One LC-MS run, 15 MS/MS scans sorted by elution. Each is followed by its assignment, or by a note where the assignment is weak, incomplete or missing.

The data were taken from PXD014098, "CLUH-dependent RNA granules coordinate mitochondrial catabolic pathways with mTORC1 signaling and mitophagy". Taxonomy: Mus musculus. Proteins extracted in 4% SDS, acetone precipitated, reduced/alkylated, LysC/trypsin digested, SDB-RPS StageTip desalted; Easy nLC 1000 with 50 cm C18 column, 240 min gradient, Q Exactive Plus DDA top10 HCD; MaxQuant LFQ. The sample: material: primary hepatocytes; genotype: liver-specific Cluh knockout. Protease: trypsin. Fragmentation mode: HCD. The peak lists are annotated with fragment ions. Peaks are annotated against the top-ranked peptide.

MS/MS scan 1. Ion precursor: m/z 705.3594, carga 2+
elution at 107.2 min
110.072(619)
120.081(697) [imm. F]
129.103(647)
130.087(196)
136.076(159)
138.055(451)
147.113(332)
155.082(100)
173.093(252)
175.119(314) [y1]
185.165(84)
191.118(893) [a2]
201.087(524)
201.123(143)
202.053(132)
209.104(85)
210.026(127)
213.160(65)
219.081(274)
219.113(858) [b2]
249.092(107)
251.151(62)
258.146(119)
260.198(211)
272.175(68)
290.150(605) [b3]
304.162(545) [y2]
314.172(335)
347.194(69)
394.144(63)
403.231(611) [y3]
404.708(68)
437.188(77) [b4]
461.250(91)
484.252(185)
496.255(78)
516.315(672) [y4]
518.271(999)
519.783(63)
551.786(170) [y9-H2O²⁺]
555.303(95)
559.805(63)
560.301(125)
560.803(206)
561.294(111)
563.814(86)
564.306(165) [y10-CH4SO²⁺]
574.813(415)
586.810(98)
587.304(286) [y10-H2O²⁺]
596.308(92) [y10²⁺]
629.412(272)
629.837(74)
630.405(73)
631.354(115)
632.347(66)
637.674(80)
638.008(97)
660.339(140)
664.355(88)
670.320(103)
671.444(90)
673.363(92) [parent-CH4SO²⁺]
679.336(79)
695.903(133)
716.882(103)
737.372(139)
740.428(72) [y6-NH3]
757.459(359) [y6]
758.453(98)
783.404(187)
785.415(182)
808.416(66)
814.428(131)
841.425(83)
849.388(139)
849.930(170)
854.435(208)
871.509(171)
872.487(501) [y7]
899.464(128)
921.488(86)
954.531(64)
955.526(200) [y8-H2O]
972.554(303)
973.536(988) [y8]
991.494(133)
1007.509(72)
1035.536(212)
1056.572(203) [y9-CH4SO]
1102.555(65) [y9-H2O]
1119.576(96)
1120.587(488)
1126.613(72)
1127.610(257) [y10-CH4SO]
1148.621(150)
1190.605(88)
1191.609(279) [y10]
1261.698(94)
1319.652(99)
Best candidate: AFAM(ox)TN(deam)QILVER
Match probability: 95%
PTMs: oxidation on M4 and deamidation on N6; Molecular formula: C61H100N16O20S; Precursor mass error: +1.6 ppm; Matched intensity: 41%; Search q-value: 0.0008

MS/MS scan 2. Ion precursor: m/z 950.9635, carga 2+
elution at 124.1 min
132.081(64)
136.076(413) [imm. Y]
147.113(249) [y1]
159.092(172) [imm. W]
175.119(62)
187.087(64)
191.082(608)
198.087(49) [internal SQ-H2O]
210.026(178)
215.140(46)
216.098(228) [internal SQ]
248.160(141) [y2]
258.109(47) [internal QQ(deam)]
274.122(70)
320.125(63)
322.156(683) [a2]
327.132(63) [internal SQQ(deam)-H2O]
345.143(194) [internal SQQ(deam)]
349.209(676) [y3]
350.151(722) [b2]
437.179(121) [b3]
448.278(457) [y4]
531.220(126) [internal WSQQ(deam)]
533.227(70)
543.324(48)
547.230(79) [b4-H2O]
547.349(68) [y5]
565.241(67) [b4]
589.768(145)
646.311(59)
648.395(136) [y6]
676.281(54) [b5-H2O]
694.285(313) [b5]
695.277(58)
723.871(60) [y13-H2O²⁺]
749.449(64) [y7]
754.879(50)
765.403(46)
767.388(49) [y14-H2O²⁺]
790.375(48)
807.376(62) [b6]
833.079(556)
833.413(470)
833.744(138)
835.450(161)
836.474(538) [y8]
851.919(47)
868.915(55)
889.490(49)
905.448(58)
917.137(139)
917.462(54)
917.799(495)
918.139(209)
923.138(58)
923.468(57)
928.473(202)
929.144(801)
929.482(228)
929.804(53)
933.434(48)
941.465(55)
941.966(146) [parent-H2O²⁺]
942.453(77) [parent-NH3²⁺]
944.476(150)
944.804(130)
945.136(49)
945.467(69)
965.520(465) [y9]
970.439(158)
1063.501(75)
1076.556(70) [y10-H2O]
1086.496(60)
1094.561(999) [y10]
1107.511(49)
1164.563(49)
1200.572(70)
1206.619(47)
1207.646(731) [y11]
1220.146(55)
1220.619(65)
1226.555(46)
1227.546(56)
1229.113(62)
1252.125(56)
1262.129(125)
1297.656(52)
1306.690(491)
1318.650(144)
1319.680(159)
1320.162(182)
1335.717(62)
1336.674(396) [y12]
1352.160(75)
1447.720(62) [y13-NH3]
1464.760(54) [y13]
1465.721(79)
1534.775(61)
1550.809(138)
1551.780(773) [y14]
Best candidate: YWSQQ(deam)IEESTTVVTTK
Match probability: 99%
PTMs: deamidation on Q5; Molecular formula: C84H129N19O31; Precursor mass error: +1.2 ppm; Matched intensity: 53%; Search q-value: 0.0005

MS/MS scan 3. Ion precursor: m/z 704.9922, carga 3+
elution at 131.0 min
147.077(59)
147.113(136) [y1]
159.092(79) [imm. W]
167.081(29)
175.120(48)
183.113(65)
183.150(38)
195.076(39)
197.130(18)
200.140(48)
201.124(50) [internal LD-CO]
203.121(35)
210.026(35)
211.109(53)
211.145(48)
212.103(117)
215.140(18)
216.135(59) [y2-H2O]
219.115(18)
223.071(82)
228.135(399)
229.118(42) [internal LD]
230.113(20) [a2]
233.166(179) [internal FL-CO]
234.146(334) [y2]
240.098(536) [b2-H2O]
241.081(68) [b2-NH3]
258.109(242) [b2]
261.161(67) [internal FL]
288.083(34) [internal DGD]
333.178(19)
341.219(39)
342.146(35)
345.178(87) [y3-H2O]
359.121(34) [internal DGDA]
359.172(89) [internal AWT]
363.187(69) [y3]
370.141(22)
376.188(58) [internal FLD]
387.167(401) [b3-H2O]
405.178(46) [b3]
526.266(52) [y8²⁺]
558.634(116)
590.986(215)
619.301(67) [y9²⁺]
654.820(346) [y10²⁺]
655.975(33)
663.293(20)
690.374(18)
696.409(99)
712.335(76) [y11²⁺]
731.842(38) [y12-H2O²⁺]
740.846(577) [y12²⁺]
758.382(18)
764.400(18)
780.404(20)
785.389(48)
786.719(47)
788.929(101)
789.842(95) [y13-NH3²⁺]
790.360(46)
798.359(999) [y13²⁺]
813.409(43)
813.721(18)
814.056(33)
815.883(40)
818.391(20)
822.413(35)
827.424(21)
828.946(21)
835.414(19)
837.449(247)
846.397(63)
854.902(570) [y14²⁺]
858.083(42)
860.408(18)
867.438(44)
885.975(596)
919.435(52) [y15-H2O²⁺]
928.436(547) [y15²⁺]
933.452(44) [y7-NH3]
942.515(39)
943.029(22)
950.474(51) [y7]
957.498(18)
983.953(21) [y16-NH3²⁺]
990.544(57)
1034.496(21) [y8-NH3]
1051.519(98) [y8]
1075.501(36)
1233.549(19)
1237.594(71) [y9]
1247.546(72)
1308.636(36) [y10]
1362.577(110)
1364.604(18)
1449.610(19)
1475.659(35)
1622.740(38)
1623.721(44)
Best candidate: EQFLDGDAWTNRW(diox)VESK
Match probability: 85%
PTMs: dioxidation on W13; Molecular formula: C93H133N25O32; Precursor mass error: -0.0 ppm; Matched intensity: 62%; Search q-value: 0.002

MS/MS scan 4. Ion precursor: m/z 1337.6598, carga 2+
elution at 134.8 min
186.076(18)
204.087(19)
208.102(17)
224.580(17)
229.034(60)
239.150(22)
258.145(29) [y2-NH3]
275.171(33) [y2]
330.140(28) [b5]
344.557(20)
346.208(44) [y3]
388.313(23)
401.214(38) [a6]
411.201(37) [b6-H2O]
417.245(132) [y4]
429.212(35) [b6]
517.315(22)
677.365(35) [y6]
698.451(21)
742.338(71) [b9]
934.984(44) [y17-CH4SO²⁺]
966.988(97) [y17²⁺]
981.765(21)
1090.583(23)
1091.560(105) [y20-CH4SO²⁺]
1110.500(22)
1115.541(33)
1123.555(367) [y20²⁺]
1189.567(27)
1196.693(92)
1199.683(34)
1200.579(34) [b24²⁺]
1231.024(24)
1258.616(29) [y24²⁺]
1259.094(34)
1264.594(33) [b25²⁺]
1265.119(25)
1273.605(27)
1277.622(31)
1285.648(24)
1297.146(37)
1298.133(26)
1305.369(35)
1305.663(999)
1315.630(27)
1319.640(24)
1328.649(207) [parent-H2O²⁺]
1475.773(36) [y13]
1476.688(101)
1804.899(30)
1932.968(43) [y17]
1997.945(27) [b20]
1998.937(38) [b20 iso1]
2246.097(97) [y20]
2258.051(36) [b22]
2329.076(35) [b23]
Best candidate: ASGGGVPTDEEQATGLEREIM(ox)IAAQK
Match probability: 90%
PTMs: oxidation on M21; Molecular formula: C110H184N32O43S; Precursor mass error: +5.0 ppm; Matched intensity: 47%; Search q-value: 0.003

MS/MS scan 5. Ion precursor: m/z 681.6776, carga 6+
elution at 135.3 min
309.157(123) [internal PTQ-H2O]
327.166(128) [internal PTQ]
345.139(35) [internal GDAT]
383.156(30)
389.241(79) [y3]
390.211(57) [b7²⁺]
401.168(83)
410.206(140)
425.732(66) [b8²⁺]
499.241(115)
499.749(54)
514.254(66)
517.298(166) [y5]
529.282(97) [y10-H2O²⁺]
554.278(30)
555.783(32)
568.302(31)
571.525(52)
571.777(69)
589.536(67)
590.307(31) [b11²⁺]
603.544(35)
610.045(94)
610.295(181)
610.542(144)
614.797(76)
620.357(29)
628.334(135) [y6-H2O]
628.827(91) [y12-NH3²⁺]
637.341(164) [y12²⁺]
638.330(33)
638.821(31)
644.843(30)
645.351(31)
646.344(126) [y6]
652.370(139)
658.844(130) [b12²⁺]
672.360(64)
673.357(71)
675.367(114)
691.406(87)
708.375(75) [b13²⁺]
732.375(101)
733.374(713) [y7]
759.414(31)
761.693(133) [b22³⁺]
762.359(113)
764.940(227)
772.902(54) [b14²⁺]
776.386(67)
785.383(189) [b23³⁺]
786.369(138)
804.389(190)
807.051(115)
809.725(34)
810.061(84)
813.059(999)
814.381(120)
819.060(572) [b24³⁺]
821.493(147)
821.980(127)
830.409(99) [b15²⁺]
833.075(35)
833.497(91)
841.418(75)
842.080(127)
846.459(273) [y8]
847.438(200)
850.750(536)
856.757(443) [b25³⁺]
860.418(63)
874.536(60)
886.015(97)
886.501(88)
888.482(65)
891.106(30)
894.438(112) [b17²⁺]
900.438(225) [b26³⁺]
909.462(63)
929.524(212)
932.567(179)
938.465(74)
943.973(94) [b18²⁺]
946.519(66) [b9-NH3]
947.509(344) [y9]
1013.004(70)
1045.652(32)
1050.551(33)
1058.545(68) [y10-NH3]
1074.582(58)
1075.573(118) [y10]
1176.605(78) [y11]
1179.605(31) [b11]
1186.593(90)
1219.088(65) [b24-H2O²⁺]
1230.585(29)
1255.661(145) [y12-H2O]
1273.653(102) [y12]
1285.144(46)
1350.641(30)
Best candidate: EGRVISHAISEHVEDAGVHSGDATLMLPTQTISQ(deam)GAIEK
Match probability: 98%
PTMs: deamidation on Q34; Molecular formula: C173H282N50O62S; Precursor mass error: +1.2 ppm; Matched intensity: 44%; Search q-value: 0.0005

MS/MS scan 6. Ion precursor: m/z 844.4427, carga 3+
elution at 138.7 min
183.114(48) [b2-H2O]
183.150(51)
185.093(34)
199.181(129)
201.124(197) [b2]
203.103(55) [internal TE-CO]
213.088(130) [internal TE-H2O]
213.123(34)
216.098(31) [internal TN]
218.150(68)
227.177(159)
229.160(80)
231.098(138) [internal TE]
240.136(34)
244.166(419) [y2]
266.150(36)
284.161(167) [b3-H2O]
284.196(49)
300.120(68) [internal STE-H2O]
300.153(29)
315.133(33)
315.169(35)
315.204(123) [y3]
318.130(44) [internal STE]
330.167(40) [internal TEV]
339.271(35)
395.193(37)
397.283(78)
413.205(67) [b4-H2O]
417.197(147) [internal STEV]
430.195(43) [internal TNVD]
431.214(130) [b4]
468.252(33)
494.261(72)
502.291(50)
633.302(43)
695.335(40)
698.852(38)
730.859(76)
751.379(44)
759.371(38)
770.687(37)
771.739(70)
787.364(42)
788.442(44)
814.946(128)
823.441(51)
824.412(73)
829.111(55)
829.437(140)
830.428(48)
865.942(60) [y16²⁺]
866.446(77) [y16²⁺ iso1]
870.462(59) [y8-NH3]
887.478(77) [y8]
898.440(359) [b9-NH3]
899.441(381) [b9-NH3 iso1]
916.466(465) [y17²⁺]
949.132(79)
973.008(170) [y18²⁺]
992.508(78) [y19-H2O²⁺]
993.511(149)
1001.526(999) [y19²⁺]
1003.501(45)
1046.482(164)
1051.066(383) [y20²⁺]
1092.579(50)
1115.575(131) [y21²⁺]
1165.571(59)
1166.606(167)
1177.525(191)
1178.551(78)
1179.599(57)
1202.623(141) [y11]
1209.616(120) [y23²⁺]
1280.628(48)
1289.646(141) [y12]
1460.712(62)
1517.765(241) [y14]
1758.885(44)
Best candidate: ISTEVGITNVDLSTVDKDQ(deam)SIAPK
Match probability: 95%
PTMs: deamidation on Q19; Molecular formula: C108H183N27O42; Precursor mass error: +1.9 ppm; Matched intensity: 64%; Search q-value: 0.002

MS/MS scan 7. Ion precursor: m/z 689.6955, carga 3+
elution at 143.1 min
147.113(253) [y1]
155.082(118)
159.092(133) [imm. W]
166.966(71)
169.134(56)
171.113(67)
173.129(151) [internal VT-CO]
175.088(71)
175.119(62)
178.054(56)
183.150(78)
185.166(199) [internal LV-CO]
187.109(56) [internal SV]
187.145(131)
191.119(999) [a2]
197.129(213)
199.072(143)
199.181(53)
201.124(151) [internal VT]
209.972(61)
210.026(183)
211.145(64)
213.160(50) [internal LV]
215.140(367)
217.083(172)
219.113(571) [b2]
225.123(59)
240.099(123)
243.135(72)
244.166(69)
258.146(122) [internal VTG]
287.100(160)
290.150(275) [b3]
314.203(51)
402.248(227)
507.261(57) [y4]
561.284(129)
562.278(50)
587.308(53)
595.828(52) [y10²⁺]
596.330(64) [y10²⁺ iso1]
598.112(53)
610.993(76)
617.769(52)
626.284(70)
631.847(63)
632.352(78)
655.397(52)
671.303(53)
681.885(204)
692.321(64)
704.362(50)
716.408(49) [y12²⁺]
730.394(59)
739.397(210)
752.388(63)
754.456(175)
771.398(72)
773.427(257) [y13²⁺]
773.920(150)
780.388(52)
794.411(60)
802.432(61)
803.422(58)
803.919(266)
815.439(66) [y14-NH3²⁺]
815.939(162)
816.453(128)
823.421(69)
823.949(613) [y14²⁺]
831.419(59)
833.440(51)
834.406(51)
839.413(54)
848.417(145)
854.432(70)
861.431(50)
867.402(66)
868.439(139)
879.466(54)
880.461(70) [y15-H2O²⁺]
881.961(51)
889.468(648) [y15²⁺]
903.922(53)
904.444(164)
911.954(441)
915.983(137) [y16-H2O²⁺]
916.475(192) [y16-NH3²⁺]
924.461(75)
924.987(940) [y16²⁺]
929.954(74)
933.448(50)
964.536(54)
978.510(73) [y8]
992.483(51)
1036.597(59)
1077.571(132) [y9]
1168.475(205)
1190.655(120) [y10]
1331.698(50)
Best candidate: AFAMTNQILVERSVTGW(ox)K
Match probability: 70%

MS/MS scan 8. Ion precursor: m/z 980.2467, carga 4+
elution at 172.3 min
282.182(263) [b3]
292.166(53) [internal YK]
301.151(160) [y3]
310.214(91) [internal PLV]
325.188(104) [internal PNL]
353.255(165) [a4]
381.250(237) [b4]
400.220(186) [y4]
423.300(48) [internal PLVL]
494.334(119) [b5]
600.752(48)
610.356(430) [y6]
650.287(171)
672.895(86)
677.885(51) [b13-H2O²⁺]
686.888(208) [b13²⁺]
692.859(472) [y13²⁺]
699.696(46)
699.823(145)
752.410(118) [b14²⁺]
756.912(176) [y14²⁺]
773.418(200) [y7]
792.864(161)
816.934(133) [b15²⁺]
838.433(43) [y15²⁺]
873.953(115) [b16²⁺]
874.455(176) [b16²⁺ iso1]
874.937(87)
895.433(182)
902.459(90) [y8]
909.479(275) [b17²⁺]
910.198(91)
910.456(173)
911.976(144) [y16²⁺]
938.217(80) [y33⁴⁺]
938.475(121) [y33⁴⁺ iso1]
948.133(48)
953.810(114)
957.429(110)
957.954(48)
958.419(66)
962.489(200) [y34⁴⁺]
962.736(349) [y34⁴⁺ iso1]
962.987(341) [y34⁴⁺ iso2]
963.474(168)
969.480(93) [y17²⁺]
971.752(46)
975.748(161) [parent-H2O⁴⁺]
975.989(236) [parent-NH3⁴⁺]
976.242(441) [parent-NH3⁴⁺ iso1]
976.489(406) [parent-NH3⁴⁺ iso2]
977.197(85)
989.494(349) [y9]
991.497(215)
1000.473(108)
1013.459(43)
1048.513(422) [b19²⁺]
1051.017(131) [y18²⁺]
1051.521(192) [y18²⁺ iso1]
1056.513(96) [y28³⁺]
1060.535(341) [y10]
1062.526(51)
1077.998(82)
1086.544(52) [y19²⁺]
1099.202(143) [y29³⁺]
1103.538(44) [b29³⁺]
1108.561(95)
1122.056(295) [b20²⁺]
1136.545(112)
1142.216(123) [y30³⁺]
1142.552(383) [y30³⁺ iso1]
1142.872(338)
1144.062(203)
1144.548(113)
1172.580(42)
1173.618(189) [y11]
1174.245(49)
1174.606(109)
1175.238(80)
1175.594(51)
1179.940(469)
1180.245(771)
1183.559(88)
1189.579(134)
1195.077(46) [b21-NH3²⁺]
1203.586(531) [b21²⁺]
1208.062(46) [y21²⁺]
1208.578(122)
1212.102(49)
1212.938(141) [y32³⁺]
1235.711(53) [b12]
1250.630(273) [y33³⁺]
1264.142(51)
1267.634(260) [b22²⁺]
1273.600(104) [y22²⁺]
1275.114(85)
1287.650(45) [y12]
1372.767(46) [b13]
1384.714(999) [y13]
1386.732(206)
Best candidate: APLVLEQGLRGTHMENAYDFYKPNLASEYPLVD(-h2o)GK
Match probability: 85%
PTMs: dehydration on D33; Molecular formula: C178H269N45O53S; Precursor mass error: +3.0 ppm; Matched intensity: 68%; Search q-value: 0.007

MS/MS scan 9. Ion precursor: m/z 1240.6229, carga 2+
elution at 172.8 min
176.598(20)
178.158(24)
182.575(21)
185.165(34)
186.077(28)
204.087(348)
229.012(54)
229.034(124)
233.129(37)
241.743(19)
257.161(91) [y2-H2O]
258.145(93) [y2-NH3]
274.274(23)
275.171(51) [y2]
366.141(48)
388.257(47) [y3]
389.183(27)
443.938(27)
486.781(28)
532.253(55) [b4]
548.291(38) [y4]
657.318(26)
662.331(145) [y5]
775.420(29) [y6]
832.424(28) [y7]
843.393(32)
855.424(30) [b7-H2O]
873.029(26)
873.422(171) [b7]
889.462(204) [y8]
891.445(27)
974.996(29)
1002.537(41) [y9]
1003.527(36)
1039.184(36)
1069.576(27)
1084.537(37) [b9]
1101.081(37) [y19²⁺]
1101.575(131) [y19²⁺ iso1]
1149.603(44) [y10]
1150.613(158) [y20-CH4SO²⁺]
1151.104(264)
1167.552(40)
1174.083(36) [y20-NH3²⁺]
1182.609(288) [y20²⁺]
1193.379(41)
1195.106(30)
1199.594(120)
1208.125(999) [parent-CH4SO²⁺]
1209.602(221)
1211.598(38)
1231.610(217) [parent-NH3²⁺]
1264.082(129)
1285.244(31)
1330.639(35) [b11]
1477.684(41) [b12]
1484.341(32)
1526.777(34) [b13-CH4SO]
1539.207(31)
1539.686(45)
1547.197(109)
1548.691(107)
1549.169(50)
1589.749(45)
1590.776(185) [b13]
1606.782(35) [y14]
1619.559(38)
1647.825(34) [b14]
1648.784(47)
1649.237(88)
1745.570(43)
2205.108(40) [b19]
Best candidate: DYPRPIMPNM(ox)VFIGGINC(cam)LQK at M+1
Match probability: 98%
PTMs: oxidation on M10 and carbamidomethylation on C18; Molecular formula: C110H175N29O30S3; Matched intensity: 56%; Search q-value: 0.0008

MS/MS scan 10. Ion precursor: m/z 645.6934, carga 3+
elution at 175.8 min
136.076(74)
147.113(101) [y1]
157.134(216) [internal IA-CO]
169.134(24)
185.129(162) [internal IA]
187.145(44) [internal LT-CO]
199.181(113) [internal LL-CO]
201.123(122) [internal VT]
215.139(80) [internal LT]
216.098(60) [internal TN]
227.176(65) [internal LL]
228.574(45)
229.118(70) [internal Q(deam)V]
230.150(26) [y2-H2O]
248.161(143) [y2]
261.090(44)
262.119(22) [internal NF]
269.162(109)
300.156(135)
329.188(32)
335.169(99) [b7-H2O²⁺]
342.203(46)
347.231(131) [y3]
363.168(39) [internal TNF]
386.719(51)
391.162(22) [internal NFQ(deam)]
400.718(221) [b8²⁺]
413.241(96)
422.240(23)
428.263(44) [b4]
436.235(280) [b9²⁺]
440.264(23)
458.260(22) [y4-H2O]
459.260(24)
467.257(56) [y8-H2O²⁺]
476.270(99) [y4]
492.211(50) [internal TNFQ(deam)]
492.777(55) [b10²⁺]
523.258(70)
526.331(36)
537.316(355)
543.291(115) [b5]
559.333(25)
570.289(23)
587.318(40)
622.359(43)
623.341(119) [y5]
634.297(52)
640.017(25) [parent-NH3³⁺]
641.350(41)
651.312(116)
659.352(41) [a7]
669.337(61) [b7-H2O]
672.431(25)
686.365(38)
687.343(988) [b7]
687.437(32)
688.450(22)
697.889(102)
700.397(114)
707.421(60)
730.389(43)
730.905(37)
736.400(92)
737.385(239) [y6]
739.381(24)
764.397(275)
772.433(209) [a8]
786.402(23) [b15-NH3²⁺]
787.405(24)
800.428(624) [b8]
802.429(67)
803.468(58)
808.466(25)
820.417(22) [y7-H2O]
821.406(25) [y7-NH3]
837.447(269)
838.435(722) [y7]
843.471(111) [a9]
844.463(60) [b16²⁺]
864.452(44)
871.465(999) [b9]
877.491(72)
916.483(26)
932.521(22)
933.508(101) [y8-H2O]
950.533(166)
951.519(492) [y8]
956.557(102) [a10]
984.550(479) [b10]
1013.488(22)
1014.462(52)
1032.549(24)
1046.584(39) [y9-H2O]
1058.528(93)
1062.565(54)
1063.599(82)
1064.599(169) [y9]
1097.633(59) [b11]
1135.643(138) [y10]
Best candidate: RTAVDSGIALLTNFQ(deam)VTK
Match probability: 95%
PTMs: deamidation on Q15; Molecular formula: C85H143N23O28; Precursor mass error: +5.7 ppm; Matched intensity: 70%; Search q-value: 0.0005

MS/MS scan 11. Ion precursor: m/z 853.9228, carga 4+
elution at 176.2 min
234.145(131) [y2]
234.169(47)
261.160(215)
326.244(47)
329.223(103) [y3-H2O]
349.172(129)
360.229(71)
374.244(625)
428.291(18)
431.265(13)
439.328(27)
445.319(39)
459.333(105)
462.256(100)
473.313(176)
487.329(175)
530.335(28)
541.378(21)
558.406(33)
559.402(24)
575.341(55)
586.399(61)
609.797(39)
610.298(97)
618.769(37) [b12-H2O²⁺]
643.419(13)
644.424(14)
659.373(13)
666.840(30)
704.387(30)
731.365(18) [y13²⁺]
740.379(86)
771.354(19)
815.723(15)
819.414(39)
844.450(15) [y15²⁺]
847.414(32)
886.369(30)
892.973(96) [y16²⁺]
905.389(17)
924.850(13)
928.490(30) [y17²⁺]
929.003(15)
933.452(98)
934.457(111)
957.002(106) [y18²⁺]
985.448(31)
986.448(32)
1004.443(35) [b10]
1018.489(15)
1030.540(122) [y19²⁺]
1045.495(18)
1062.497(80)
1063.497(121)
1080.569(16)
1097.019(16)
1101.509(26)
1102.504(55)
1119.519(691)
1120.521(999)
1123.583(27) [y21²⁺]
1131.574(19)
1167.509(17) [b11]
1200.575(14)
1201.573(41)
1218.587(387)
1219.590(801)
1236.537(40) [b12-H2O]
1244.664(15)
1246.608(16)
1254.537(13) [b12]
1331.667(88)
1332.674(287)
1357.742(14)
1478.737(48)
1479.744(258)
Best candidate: NVVGD(-h2o)HADDVYSVFGAPILREGASEEEINLSK
Match probability: 10%
Alternatives: NVVGDHAD(-h2o)DVYSVFGAPILREGASEEEINLSK (prob. 10%); NVVGDHADD(-h2o)VYSVFGAPILREGASEEEINLSK (prob. 10%)
The site of the modification is ambiguous.

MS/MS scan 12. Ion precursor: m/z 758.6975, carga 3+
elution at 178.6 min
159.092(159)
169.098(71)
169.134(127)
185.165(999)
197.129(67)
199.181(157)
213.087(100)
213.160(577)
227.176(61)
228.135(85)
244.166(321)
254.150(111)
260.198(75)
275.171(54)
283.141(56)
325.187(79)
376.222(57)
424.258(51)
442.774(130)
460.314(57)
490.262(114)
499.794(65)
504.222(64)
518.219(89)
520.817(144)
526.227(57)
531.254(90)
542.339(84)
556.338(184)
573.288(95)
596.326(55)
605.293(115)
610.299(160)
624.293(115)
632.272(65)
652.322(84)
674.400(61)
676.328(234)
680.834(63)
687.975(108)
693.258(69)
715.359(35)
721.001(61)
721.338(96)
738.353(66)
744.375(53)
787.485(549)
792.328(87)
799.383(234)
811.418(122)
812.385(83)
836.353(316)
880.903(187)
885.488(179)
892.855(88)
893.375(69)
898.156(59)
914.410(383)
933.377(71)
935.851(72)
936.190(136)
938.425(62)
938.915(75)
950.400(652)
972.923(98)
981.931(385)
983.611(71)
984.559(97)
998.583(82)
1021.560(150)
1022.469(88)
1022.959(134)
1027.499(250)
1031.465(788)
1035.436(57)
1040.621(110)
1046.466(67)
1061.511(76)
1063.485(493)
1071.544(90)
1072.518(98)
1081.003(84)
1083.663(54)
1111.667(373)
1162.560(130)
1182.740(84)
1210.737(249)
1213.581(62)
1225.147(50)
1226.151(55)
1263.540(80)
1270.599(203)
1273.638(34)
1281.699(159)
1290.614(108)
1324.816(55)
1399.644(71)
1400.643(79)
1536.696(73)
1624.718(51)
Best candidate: unknown

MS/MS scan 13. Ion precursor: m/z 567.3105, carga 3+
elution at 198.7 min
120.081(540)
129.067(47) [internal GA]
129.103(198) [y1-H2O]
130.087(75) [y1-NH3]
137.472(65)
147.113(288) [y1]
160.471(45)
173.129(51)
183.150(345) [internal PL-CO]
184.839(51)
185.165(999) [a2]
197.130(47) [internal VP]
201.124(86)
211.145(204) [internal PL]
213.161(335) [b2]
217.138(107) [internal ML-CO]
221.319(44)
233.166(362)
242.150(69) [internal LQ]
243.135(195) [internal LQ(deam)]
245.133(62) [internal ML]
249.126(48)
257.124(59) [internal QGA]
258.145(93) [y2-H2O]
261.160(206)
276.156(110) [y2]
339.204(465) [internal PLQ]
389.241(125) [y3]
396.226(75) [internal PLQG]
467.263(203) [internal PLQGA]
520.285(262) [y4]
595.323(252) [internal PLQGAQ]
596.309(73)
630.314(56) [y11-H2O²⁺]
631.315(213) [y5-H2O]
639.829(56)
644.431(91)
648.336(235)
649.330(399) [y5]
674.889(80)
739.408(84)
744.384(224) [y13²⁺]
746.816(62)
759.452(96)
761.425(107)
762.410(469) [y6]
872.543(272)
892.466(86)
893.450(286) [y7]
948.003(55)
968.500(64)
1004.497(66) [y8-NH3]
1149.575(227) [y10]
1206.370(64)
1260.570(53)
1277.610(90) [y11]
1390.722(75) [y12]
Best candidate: IVPLQGAQMLQ(deam)MLEK
Match probability: 95%
PTMs: deamidation on Q11; Molecular formula: C75H130N18O22S2; Precursor mass error: +2.8 ppm; Matched intensity: 69%; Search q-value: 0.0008

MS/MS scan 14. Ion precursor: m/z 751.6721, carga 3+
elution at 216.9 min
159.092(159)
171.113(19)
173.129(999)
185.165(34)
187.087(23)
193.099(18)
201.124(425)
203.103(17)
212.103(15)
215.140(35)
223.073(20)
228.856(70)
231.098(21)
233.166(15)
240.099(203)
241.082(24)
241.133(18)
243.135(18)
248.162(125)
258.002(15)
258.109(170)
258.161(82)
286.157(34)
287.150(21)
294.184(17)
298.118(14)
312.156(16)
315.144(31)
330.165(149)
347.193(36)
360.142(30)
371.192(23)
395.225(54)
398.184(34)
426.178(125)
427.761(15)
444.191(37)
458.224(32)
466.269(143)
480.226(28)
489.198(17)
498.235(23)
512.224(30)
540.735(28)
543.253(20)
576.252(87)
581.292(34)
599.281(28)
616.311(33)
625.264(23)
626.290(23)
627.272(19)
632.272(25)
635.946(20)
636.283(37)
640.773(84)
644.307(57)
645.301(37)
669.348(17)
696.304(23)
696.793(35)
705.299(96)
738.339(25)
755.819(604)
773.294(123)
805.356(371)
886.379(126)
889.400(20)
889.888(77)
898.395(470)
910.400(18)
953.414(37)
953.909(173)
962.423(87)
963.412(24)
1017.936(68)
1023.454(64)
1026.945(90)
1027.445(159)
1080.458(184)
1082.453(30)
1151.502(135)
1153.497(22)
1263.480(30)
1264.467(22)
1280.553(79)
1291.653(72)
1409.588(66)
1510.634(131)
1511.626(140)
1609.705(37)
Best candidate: no reliable match

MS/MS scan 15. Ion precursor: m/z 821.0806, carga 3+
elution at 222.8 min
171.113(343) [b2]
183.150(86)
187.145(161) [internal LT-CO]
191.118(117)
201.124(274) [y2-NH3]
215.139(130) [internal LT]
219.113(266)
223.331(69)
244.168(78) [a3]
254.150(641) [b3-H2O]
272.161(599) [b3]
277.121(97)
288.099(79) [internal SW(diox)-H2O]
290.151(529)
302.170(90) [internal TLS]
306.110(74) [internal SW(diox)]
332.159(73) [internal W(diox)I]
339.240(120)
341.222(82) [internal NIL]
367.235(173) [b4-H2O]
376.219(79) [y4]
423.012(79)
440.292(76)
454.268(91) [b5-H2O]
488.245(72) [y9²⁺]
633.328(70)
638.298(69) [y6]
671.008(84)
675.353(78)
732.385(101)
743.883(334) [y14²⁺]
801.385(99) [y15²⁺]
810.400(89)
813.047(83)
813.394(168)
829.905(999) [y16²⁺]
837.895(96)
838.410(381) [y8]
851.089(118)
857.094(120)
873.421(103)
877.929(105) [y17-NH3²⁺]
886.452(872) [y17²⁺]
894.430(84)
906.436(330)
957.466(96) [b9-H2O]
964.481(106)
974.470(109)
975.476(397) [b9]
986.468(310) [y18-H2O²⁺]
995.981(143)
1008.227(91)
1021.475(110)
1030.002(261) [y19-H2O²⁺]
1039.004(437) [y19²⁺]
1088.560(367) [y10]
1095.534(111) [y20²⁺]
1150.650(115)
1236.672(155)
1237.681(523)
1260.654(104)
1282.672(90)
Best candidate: GLTLSW(diox)IGDGNNILHSIMMSAAK
Match probability: 90%
PTMs: dioxidation on W6; Molecular formula: C106H173N29O34S2; Precursor mass error: +2.4 ppm; Matched intensity: 64%; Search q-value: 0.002